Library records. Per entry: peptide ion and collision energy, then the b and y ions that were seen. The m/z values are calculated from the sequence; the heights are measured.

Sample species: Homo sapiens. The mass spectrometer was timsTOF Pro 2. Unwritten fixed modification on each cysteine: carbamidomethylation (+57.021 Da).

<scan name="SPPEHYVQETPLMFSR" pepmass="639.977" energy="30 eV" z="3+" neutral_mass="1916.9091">
<masses>375.702 405.693 409.219 426.226 469.722 534.243 540.260 548.246 584.767 653.344 711.310 750.397 754.372 755.356 810.378 851.444 867.419 938.437 980.487 1108.546 1168.527</masses>
<heights>69 50 49 72 63 84 87 73 49 69 31 100 44 43 34 43 61 41 28 39 37</heights>
<ann>"y6^2+" "b7^2+" "y3" "y7^2+" "b8^2+" "b9^2+" "y4" "b5" "b10^2+" "y5" "b6" "y6" "y12^2+" "b13^2+" "b7" "y7" "y14^2+" "b8" "y8" "y9" "b10"</ann>
</scan>

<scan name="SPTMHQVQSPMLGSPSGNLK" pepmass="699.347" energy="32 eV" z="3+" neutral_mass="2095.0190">
<masses>351.693 374.240 455.216 498.732 518.293 547.258 550.792 554.239 594.308 612.779 615.346 669.321 682.298 702.378 707.872 741.347 759.400 781.366 872.484 909.425 996.457 1003.524 1100.577 1187.609 1224.550</masses>
<heights>59 31 42 38 22 54 35 30 38 32 64 36 27 19 32 38 100 16 36 25 34 24 13 42 16</heights>
<ann>"y7^2+" "y3" "b8^2+" "b9^2+" "y5" "b10^2+" "y11^2+" "b5" "y12^2+" "b11^2+" "y6" "b12^2+" "b6" "y7" "y14^2+" "b14^2+" "y8" "b7" "y9" "b8" "b9" "y10" "y11" "y12" "b11"</ann>
</scan>

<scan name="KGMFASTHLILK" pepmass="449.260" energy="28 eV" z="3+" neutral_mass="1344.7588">
<masses>317.164 373.281 430.708 441.774 487.250 515.308 535.270 600.334 623.424 723.349 811.504 860.408 882.541 1029.609 1086.576</masses>
<heights>66 45 82 58 80 49 85 79 73 75 40 35 100 50 17</heights>
<ann>"b3" "y3" "b8^2+" "y8^2+" "b9^2+" "y9^2+" "b5" "b11^2+" "y5" "b7" "y7" "b8" "y8" "y9" "b10"</ann>
</scan>

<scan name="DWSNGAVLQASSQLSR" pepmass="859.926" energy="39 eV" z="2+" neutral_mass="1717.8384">
<masses>389.146 503.188 560.210 631.247 677.358 730.315 748.395 876.453 989.537 1088.606 1159.643 1216.559</masses>
<heights>73 100 63 72 31 27 43 13 58 71 63 93</heights>
<ann>"b3" "b4" "b5" "b6" "y6" "b7" "y7" "y8" "y9" "y10" "y11" "b12"</ann>
</scan>

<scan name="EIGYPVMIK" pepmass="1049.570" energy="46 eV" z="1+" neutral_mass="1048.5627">
<masses>300.155 391.237 587.359 659.340 750.422 790.380 807.443 903.464 920.527</masses>
<heights>76 83 90 86 97 67 54 15 100</heights>
<ann>"b3" "y3" "y5" "b6" "y6" "b7" "y7" "b8" "y8"</ann>
</scan>

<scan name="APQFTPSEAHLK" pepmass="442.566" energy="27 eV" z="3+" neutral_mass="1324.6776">
<masses>297.156 397.256 444.224 468.293 545.272 597.336 684.367 781.420 929.436</masses>
<heights>54 68 67 45 63 90 100 57 54</heights>
<ann>"b3" "y3" "b4" "y4" "b5" "y5" "y6" "y7" "b9"</ann>
</scan>

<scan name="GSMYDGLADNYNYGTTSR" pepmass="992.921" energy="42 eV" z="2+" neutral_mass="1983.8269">
<masses>439.165 521.268 554.192 684.331 724.297 795.334 798.374 961.437 1075.480 1261.544</masses>
<heights>96 73 100 72 73 83 73 74 70 34</heights>
<ann>"b4" "y5" "b5" "y6" "b7" "b8" "y7" "y8" "y9" "y11"</ann>
</scan>

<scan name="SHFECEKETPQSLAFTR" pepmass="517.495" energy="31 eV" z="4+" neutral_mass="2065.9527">
<masses>225.098 276.167 372.167 423.235 494.272 501.209 574.737 607.356 623.264 661.240 687.293 694.388 730.809 790.282 918.377 1148.468</masses>
<heights>31 75 39 74 100 71 80 63 77 77 42 94 49 33 50 33</heights>
<ann>"b2" "y2" "b3" "y3" "y4" "b4" "b9^2+" "y5" "b10^2+" "b5" "b11^2+" "y6" "b12^2+" "b6" "b7" "b9"</ann>
</scan>

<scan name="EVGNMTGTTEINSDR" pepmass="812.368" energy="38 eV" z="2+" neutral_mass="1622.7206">
<masses>400.183 491.221 531.223 604.305 632.271 689.292 733.348 834.395 891.388 935.443 992.464 1093.512 1133.514 1224.552 1247.557 1395.617</masses>
<heights>49 57 57 20 100 29 39 45 15 25 29 60 40 17 54 24</heights>
<ann>"b4" "y4" "b5" "y5" "b6" "b7" "y6" "y7" "b9" "y8" "y9" "y10" "b11" "y11" "b12" "y13"</ann>
</scan>

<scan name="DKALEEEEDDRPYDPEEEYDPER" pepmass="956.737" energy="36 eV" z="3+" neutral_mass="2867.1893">
<masses>401.214 582.246 679.305 686.336 808.347 853.363 905.382 1059.448 1091.938 1156.459 1163.485 1220.980 1234.498 1277.522 1278.512 1347.546</masses>
<heights>86 73 74 45 47 87 92 56 58 69 35 100 52 62 52 44</heights>
<ann>"y3" "y9^2+" "y5" "b6" "y6" "b14^2+" "y14^2+" "b9" "y17^2+" "y18^2+" "y9" "y19^2+" "b20^2+" "y20^2+" "y10" "b22^2+"</ann>
</scan>

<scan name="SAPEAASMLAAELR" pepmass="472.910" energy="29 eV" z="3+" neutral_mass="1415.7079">
<masses>288.203 385.172 417.246 456.209 488.283 559.320 614.278 672.404 803.444 890.476 961.514 1032.551</masses>
<heights>59 26 51 46 100 61 25 16 32 16 26 19</heights>
<ann>"y2" "b4" "y3" "b5" "y4" "y5" "b7" "y6" "y7" "y8" "y9" "y10"</ann>
</scan>